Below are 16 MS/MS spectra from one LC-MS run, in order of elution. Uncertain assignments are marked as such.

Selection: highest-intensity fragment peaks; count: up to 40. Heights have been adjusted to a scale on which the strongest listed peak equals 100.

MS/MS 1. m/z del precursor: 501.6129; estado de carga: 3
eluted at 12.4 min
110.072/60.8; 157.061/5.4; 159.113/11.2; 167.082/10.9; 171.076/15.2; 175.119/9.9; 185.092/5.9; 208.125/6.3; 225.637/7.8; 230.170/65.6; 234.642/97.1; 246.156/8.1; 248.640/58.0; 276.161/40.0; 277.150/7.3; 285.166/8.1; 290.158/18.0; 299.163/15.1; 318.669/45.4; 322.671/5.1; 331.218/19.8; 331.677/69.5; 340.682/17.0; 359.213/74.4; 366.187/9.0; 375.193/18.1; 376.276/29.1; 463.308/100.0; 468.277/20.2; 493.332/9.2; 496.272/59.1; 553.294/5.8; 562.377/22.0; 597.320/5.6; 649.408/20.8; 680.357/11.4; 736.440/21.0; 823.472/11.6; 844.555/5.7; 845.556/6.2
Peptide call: (+229.16)-EHTT(-18.01)SSSVSK(+229.16)
Est. probability: 0.75
Other possibilities: (+229.16)-EHTTS(-18.01)SSVSK(+229.16) (prob. 0.05); (+229.16)-EHT(-18.01)TSSSVSK(+229.16) (prob. 0.05)
Positional isomers that this scan does not fully resolve.
Peak assignments under the best match: y1+ = 376.28 | y2+ = 463.31 | y3+ = 562.38 | y4+ = 649.41 | y5+ = 736.44 | y6+ = 823.47 | b1+ = 359.21 | b2+ = 496.27 | b2++ = 248.64 | b3+ = 597.32 | b3++ = 299.16 | b4+ = 680.36 | b4++ = 340.68 | b3-H2O++ = 290.16 | b4-H2O++ = 331.68 | b5-H2O++ = 375.19 | a1+ = 331.22 | a2+ = 468.28 | internal TT(-18.01)-H2O = 167.08 | internal T(-18.01)S = 171.08 | internal TT(-18.01) = 185.09 | H immonium = 110.07 | cleaved tag = 230.17

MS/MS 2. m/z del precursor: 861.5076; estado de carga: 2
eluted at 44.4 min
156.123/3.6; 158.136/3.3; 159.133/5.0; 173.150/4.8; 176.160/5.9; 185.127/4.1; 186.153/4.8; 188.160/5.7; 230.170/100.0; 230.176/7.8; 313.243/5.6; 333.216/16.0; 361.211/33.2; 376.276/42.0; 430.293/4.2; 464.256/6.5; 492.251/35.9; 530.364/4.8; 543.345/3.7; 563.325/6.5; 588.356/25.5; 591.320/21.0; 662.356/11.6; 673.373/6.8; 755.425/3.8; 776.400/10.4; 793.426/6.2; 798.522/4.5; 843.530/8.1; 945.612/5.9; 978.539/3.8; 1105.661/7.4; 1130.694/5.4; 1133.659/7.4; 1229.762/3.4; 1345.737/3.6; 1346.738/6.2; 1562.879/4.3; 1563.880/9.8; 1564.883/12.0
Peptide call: (+229.16)-MMVANK(+229.16)PDK(+229.16) picked at isotope +1
Est. probability: 0.99
Modified residues: a TMT 6/10/11-plex tag on the N-terminus, a TMT 6/10/11-plex tag on K6 and a TMT 6/10/11-plex tag on K9
Chemical formula: C67[13C]12H136N15[15N]3O19S2
Bond coverage: 7 of 8
Peak assignments: y1+ = 376.28 | y3+ = 588.36 | y4+ = 945.61 | y6+ = 1130.69 | y7+ = 1229.76 | b1+ = 361.21 | b2+ = 492.25 | b3+ = 591.32 | b4+ = 662.36 | b5+ = 776.40 | b6+ = 1133.66 | b8+ = 1345.74 | b8++ = 673.37 | a1+ = 333.22 | a2+ = 464.26 | a3+ = 563.33 | a6+ = 1105.66 | internal ANK(+229.16) = 543.35 | cleaved tag = 230.17 | b8+ 13C = 1346.74

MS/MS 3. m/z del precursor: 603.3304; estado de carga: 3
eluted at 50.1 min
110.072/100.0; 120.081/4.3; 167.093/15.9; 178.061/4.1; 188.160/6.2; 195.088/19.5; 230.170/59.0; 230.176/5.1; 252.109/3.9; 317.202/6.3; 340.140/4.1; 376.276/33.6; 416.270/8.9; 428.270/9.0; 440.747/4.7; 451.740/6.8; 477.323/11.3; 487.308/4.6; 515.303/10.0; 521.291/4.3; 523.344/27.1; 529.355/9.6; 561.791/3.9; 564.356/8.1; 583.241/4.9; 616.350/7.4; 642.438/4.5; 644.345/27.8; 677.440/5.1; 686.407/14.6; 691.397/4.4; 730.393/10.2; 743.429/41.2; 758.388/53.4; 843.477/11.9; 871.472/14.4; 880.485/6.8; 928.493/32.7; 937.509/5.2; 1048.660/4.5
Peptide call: (+229.16)-PTSENLGHGYFK(+229.16)
Est. probability: 0.99
Modified residues: a TMT 6/10/11-plex tag on the N-terminus and a TMT 6/10/11-plex tag on K12
Chemical formula: C77[13C]8H128N18[15N]2O23
Bond coverage: 10 of 11
Peak assignments: y1+ = 376.28 | y2+ = 523.34 | y3+ = 686.41 | y4+ = 743.43 | y5+ = 880.49 | y5++ = 440.75 | y6+ = 937.51 | b2+ = 428.27 | b3+ = 515.30 | b4+ = 644.35 | b5+ = 758.39 | b6+ = 871.47 | b7+ = 928.49 | b9++ = 561.79 | a3+ = 487.31 | a4+ = 616.35 | a5+ = 730.39 | a6+ = 843.48 | internal GH-CO = 167.09 | internal GH = 195.09 | internal GHG = 252.11 | H immonium = 110.07 | F immonium = 120.08 | cleaved tag = 230.17

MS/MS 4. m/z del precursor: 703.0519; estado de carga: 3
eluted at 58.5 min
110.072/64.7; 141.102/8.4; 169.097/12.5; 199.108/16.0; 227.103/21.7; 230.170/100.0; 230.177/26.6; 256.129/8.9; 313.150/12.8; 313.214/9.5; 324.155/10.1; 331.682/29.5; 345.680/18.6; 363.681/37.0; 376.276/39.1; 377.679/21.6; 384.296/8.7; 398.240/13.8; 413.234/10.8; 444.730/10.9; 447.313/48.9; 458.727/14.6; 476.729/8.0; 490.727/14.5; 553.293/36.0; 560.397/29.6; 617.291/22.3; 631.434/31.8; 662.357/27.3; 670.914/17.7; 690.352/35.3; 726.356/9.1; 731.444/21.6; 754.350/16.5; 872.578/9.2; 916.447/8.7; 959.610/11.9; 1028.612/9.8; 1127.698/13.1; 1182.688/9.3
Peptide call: (+229.16)-S(-18.01)NM(+15.99)GHPEPASGLAALAK(+229.16)
Est. probability: 0.85
Other possibilities: none of these (prob. 0.15)
Modified residues: a TMT 6/10/11-plex tag on the N-terminus, dehydration on S1, oxidation on M3 and a TMT 6/10/11-plex tag on K17
Chemical formula: C86[13C]8H153N23[15N]2O27S
Bond coverage: 10 of 16
Peak assignments: y1+ = 376.28 | y2+ = 447.31 | y3+ = 560.40 | y4+ = 631.43 | y7+ = 872.58 | y8+ = 959.61 | y10+ = 1127.70 | b2+ = 413.23 | b4+ = 617.29 | b5+ = 754.35 | b5++ = 377.68 | b7++ = 490.73 | b4-CH4SO+ = 553.29 | b5-CH4SO+ = 690.35 | b7-CH4SO+ = 916.45 | a5+ = 726.36 | internal PAS = 256.13 | internal PASG = 313.15 | internal PEP = 324.16 | H immonium = 110.07 | cleaved tag = 230.17

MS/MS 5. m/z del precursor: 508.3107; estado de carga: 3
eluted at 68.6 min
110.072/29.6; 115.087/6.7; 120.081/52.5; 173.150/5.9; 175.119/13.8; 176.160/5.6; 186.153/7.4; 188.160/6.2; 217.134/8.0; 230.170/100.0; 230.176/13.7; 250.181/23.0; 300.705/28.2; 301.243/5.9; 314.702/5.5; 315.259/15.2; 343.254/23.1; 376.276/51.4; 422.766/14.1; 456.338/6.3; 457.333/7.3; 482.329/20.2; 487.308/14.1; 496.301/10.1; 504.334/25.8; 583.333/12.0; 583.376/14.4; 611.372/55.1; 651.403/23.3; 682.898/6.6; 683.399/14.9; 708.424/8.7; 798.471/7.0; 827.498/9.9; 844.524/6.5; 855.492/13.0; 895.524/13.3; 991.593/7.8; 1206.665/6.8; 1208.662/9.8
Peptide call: (+229.16)-LRQ(+0.98)PFFQK(+229.16)
Est. probability: 0.99
Modified residues: a TMT 6/10/11-plex tag on the N-terminus, deamidation on Q3 and a TMT 6/10/11-plex tag on K8
Chemical formula: C67[13C]8H117N15[15N]2O16
Bond coverage: 7 of 7
Peak assignments: y1+ = 376.28 | y2+ = 504.33 | y3+ = 651.40 | y4+ = 798.47 | y5+ = 895.52 | b1+ = 343.25 | b2++ = 250.18 | b3++ = 314.70 | y2-NH3+ = 487.31 | b2-NH3+ = 482.33 | b3-NH3+ = 611.37 | b4-NH3+ = 708.42 | b5-NH3+ = 855.49 | a1+ = 315.26 | F immonium = 120.08 | cleaved tag = 230.17

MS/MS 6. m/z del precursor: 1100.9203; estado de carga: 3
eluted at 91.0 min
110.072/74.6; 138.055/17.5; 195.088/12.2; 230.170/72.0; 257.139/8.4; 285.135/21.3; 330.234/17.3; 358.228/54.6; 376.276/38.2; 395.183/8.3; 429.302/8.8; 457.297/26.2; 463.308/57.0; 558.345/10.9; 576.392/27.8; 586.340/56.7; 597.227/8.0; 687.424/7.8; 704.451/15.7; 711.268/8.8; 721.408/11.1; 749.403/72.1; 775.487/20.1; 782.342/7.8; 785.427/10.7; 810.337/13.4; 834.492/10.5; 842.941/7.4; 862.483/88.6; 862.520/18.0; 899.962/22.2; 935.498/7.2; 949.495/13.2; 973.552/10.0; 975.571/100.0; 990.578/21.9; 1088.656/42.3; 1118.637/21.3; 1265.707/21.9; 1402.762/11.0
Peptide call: (+229.16)-QVEYLLIHGTADDNVHFQQSAQISK(+229.16) picked at isotope +1
Est. probability: 0.99
Modified residues: a TMT 6/10/11-plex tag on the N-terminus and a TMT 6/10/11-plex tag on K25
Chemical formula: C141[13C]8H233N37[15N]2O45
Bond coverage: 20 of 24
Peak assignments: y1+ = 376.28 | y2+ = 463.31 | y3+ = 576.39 | y4+ = 704.45 | y5+ = 775.49 | y6+ = 862.52 | y7+ = 990.58 | y8+ = 1118.64 | y9+ = 1265.71 | y10+ = 1402.76 | b1+ = 358.23 | b2+ = 457.30 | b3+ = 586.34 | b4+ = 749.40 | b5+ = 862.48 | b6+ = 975.57 | b7+ = 1088.66 | b12++ = 785.43 | b13++ = 842.94 | b14++ = 899.96 | b15++ = 949.50 | y4-NH3+ = 687.42 | y7-NH3+ = 973.55 | a1+ = 330.23 | a2+ = 429.30 | a3+ = 558.35 | a4+ = 721.41 | a5+ = 834.49 | internal HG = 195.09 | internal HF-CO = 257.14 | internal HF = 285.14 | H immonium = 110.07 | cleaved tag = 230.17

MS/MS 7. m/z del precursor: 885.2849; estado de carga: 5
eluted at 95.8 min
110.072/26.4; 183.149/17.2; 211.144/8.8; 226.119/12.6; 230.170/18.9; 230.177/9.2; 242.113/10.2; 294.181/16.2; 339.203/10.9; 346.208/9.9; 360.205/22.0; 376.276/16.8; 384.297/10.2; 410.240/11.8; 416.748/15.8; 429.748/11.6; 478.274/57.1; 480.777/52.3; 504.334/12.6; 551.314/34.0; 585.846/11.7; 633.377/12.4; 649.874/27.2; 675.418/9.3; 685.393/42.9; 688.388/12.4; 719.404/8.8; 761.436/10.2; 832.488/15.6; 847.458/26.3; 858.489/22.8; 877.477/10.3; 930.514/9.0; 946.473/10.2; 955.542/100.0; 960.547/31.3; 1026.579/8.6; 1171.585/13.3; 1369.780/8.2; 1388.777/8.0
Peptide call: (+229.16)-SPHPAIQPLQAPQPAVHVQGQEPLTASMLAAAPPQEQK(+229.16) picked at isotope +1
Est. probability: 0.90
Modified residues: a TMT 6/10/11-plex tag on the N-terminus and a TMT 6/10/11-plex tag on K38
Chemical formula: C191[13C]8H320N52[15N]2O57S
Bond coverage: 15 of 37
Peak assignments: y1+ = 376.28 | y2+ = 504.33 | y3+ = 633.38 | y4+ = 761.44 | y5+ = 858.49 | y5++ = 429.75 | y6+ = 955.54 | y6++ = 478.27 | y7+ = 1026.58 | b3+ = 551.31 | b5+ = 719.40 | b5++ = 360.21 | b6+ = 832.49 | b6++ = 416.75 | b7+ = 960.55 | b7++ = 480.78 | b9++ = 585.85 | b10++ = 649.87 | b11+ = 1369.78 | b11++ = 685.39 | b22+++ = 847.46 | internal PL-CO = 183.15 | internal PL = 211.14 | internal QP = 226.12 | internal IQP = 339.20 | internal PAIQ = 410.24 | H immonium = 110.07 | cleaved tag = 230.17

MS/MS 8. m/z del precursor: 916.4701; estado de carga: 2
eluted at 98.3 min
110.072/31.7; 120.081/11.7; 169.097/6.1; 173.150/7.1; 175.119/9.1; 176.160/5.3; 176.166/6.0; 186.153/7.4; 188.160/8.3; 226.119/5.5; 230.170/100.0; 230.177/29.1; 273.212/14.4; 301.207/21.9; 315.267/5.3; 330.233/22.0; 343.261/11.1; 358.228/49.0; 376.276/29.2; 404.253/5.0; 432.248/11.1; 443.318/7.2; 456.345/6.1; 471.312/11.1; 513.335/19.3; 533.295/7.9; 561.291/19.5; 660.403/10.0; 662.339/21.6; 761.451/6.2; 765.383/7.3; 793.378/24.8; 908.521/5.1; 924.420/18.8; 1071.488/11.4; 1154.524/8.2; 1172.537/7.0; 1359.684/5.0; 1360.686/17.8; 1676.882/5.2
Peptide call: (+229.16)-AMETMMFTFHK(+229.16)
Est. probability: 0.99
Modified residues: a TMT 6/10/11-plex tag on the N-terminus and a TMT 6/10/11-plex tag on K11
Chemical formula: C77[13C]8H132N16[15N]2O20S3
Bond coverage: 10 of 10
Peak assignments: y1+ = 376.28 | y2+ = 513.34 | y3+ = 660.40 | y4+ = 761.45 | y5+ = 908.52 | b1+ = 301.21 | b2+ = 432.25 | b3+ = 561.29 | b4+ = 662.34 | b5+ = 793.38 | b6+ = 924.42 | b7+ = 1071.49 | b8+ = 1172.54 | b8-H2O+ = 1154.52 | a1+ = 273.21 | a2+ = 404.25 | a3+ = 533.30 | a5+ = 765.38 | H immonium = 110.07 | F immonium = 120.08 | cleaved tag = 230.17

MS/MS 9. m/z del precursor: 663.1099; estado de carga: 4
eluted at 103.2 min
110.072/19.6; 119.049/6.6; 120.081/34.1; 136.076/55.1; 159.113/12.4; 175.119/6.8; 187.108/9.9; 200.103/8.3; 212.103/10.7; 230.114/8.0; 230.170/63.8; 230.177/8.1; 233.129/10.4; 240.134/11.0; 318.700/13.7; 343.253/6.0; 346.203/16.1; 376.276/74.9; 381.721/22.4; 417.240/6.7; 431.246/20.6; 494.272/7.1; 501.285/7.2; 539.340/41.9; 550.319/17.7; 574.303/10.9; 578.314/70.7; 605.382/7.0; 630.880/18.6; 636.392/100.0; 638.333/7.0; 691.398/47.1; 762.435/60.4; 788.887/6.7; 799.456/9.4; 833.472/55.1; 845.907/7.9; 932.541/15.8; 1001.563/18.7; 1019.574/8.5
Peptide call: (+229.16)-SNFIAAVSVQAAGTQSSYPYK(+229.16) picked at isotope +2
Est. probability: 0.98
Modified residues: a TMT 6/10/11-plex tag on the N-terminus and a TMT 6/10/11-plex tag on K21
Chemical formula: C114[13C]8H189N27[15N]2O36
Bond coverage: 11 of 20
Peak assignments: y1+ = 376.28 | y2+ = 539.34 | y3+ = 636.39 | y3++ = 318.70 | y4+ = 799.46 | b2+ = 431.25 | b3+ = 578.31 | b4+ = 691.40 | b5+ = 762.44 | b6+ = 833.47 | b7+ = 932.54 | b8+ = 1019.57 | b8-H2O+ = 1001.56 | a3+ = 550.32 | internal VS-CO = 159.11 | internal VS = 187.11 | internal QA = 200.10 | internal TQ-H2O = 212.10 | internal TQ = 230.11 | F immonium = 120.08 | Y immonium = 136.08 | cleaved tag = 230.17

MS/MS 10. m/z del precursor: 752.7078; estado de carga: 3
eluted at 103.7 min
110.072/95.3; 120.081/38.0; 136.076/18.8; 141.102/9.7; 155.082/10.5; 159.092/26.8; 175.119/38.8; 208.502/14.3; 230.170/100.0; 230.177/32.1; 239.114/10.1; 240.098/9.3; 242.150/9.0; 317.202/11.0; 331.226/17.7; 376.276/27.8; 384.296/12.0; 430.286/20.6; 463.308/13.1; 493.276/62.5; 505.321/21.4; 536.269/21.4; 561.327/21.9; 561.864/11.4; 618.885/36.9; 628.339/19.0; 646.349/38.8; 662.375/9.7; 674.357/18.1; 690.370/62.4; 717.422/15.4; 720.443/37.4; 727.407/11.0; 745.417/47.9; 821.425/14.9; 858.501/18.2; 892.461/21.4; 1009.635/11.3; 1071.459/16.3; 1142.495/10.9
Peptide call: (+229.16)-SIMEPMSLDAWLDSHHR picked at isotope +2
Est. probability: 0.75
Other possibilities: none of these (prob. 0.25)
Peak assignments: y1+ = 175.12 | y4+ = 536.27 | b1+ = 317.20 | b2+ = 430.29 | b3+ = 561.33 | b4+ = 690.37 | a4+ = 662.38 | H immonium = 110.07 | W immonium = 159.09 | cleaved tag = 230.17

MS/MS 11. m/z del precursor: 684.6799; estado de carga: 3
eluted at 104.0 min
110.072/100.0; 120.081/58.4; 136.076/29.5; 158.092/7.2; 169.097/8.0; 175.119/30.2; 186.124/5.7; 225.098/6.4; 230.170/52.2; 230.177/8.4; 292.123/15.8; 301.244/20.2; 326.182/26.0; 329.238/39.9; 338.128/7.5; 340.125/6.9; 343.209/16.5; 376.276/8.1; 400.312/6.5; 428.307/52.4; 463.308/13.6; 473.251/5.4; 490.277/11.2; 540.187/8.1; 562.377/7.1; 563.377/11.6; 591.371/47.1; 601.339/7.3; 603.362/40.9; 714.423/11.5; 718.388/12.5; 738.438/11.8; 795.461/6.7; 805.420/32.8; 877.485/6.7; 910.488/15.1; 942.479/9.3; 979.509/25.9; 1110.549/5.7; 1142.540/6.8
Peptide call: (+229.16)-VVYFGDS(-18.01)MHSDIFPAR
Est. probability: 0.90
Modified residues: a TMT 6/10/11-plex tag on the N-terminus and dehydration on S7
Chemical formula: C92[13C]4H139N22[15N]O25S
Bond coverage: 14 of 15
Peak assignments: y1+ = 175.12 | y3+ = 343.21 | y4+ = 490.28 | y5+ = 603.36 | y6+ = 718.39 | y7+ = 805.42 | y8+ = 942.48 | y10+ = 1142.54 | b1+ = 329.24 | b2+ = 428.31 | b3+ = 591.37 | b4+ = 738.44 | b5+ = 795.46 | b6+ = 910.49 | b7+ = 979.51 | b8+ = 1110.55 | y1-NH3+ = 158.09 | y3-NH3+ = 326.18 | y4-NH3+ = 473.25 | a1+ = 301.24 | a2+ = 400.31 | a3+ = 563.38 | internal PA = 169.10 | internal HS = 225.10 | internal S(-18.01)MH = 338.13 | internal HSD = 340.13 | H immonium = 110.07 | F immonium = 120.08 | Y immonium = 136.08 | cleaved tag = 230.17

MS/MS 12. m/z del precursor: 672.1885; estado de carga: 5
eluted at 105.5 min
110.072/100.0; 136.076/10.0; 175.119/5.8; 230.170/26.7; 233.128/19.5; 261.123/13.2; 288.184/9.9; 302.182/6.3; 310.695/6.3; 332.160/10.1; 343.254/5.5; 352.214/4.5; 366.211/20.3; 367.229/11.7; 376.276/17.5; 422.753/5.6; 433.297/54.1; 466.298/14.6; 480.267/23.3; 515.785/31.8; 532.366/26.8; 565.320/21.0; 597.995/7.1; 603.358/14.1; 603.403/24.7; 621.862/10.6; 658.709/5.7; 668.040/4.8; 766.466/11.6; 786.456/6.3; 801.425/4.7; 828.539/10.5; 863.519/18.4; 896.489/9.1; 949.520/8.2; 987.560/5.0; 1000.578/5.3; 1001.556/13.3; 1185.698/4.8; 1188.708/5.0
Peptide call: (+229.16)-HVHQIDAVLLSHPDPLHLGALPYAVGK(+229.16) picked at isotope +1
Est. probability: 0.99
Modified residues: a TMT 6/10/11-plex tag on the N-terminus and a TMT 6/10/11-plex tag on K27
Chemical formula: C150[13C]8H249N39[15N]2O39
Bond coverage: 17 of 26
Peak assignments: y1+ = 376.28 | y2+ = 433.30 | y3+ = 532.37 | y4+ = 603.40 | y5+ = 766.47 | y6+ = 863.52 | b1+ = 367.23 | b2+ = 466.30 | b3+ = 603.36 | b3++ = 302.18 | b4++ = 366.21 | b5++ = 422.75 | b6++ = 480.27 | b7++ = 515.79 | b8++ = 565.32 | b9++ = 621.86 | b14++ = 896.49 | b14+++ = 598.00 | b16++ = 1001.56 | b16+++ = 668.04 | internal PY-CO = 233.13 | internal PY = 261.12 | internal PYA = 332.16 | H immonium = 110.07 | Y immonium = 136.08 | cleaved tag = 230.17

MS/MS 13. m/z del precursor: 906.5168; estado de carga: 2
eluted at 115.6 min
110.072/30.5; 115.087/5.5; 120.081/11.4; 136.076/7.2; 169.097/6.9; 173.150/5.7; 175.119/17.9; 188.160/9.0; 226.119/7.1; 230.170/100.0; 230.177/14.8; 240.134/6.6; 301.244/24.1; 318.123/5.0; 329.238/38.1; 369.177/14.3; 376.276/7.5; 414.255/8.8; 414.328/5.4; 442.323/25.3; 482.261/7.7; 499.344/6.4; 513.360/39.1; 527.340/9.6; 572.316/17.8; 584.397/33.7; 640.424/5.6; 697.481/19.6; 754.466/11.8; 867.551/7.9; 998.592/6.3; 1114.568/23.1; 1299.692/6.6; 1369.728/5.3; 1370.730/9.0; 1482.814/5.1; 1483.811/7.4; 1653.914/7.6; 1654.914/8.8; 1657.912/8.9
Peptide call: (+229.16)-VLAALPAAELVQAC(+57.02)R picked at isotope +1
Est. probability: 0.45
Other possibilities: (+229.16)-VLAALPAAELVQ(+0.98)AC(+57.02)R (prob. 0.35); none of these (prob. 0.20)
The extra dalton could be deamidation or an isotope peak.
Peak assignments under the best match: y1+ = 175.12 | y10+ = 1114.57 | y13+ = 1369.73 | y14+ = 1482.81 | b1+ = 329.24 | b2+ = 442.32 | b3+ = 513.36 | b4+ = 584.40 | b5+ = 697.48 | y2-NH3+ = 318.12 | a1+ = 301.24 | a2+ = 414.33 | internal PA = 169.10 | internal PAA = 240.13 | internal PAAE = 369.18 | internal PAAEL = 482.26 | cleaved tag = 230.17 | y13+ 13C = 1370.73 | y14+ 13C = 1483.81

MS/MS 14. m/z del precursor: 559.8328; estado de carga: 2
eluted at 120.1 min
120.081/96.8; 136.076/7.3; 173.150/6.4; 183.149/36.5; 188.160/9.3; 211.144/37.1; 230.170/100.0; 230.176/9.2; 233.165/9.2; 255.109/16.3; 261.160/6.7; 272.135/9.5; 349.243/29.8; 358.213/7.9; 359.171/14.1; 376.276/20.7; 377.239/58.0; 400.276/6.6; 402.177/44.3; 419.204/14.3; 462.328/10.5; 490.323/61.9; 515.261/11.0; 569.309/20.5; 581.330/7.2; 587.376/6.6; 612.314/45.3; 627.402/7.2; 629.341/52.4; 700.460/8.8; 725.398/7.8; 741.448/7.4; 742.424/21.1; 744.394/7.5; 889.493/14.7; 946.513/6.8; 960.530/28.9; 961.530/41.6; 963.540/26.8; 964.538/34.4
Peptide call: (+229.16)-FLPLFD(-18.01)R
Est. probability: 0.85
Other possibilities: none of these (prob. 0.15)
Modified residues: a TMT 6/10/11-plex tag on the N-terminus and dehydration on D6
Chemical formula: C53[13C]4H84N11[15N]O11
Bond coverage: 5 of 6
Peak assignments: y2+ = 272.14 | y3+ = 419.20 | y5+ = 629.34 | y6+ = 742.42 | b1+ = 377.24 | b2+ = 490.32 | b3+ = 587.38 | b4+ = 700.46 | y2-NH3+ = 255.11 | y3-NH3+ = 402.18 | y4-NH3+ = 515.26 | y5-NH3+ = 612.31 | y6-NH3+ = 725.40 | a1+ = 349.24 | a2+ = 462.33 | internal LP-CO = 183.15 | internal LP = 211.14 | internal LF-CO = 233.17 | internal LF = 261.16 | internal PLF = 358.21 | F immonium = 120.08 | cleaved tag = 230.17

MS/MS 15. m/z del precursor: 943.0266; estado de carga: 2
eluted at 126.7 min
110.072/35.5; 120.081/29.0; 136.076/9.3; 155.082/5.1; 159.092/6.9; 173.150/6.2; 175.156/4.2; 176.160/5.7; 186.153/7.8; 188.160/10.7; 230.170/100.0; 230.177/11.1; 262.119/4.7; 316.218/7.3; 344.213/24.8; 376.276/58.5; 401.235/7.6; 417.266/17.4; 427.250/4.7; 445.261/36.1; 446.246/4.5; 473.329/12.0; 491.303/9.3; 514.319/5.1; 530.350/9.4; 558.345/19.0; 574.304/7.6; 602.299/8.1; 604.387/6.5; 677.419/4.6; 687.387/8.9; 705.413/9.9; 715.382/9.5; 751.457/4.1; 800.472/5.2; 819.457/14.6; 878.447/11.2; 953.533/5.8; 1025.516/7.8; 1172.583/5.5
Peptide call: (+229.16)-NTLFNLSN(+0.98)FLDK(+229.16)
Est. probability: 0.90
Modified residues: a TMT 6/10/11-plex tag on the N-terminus, deamidation on N8 and a TMT 6/10/11-plex tag on K12
Chemical formula: C81[13C]8H139N17[15N]2O25
Bond coverage: 9 of 11
Peak assignments: y1+ = 376.28 | y2+ = 491.30 | y3+ = 604.39 | y4+ = 751.46 | b1+ = 344.21 | b2+ = 445.26 | b3+ = 558.35 | b4+ = 705.41 | b5+ = 819.46 | b2-H2O+ = 427.25 | a1+ = 316.22 | a2+ = 417.27 | a3+ = 530.35 | a4+ = 677.42 | internal FN = 262.12 | F immonium = 120.08 | cleaved tag = 230.17

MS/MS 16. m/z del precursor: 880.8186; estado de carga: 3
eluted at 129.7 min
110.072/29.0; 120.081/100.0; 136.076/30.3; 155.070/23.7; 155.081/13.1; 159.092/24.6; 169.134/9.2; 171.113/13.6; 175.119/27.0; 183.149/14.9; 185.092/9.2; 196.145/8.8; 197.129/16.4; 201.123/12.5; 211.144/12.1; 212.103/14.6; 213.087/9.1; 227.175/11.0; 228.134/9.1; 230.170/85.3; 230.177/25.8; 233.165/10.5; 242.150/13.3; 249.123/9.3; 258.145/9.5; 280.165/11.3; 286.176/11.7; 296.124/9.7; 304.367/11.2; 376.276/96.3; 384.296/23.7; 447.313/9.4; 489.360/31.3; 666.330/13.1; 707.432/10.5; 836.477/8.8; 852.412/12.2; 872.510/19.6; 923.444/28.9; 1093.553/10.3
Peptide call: (+229.16)-GYTN(+0.98)WAIGLSVADLIESMLK(+229.16)
Est. probability: 0.85
Other possibilities: none of these (prob. 0.15)
Modified residues: a TMT 6/10/11-plex tag on the N-terminus, deamidation on N4 and a TMT 6/10/11-plex tag on K20
Chemical formula: C115[13C]8H196N24[15N]2O35S
Bond coverage: 8 of 19
Peak assignments: y1+ = 376.28 | y2+ = 489.36 | y4+ = 707.43 | y5+ = 836.48 | b4+ = 666.33 | b5+ = 852.41 | b6+ = 923.44 | b8+ = 1093.55 | internal AIG = 242.15 | internal GLS = 258.15 | Y immonium = 136.08 | W immonium = 159.09 | cleaved tag = 230.17

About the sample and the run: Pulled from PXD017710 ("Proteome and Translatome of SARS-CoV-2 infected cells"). The sample analysed here came from Homo sapiens. Recorded for this sample: run type: fraction series; material: cells; fraction: 7. Protease for the digest: trypsin. Instrument used: Q Exactive HF. Fragmentation used: HCD.